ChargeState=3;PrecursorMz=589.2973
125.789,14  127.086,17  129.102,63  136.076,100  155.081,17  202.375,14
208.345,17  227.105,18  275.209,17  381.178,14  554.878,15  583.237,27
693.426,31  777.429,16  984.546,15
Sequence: (+26)-AGPESDAQYQFTGIKK - 40%; anything else - 60%
Precursor neutral mass: 1764.870 Da
Labelled peaks: 136.08 (immonium Y), 129.10 (y(1)-H2O), 693.43 (y(6)), 583.24 (b(6)), 127.09 (a(2)), 275.21 (y(2)), 155.08 (b(2)), 984.55 (y(8)), 381.18 (b(4))

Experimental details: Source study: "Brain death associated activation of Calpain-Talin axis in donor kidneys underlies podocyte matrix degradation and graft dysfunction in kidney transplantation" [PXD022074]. Species of origin: Homo sapiens. The peptides come from proteins digested with trypsin. For these measurements the instrument was Q Exactive HF.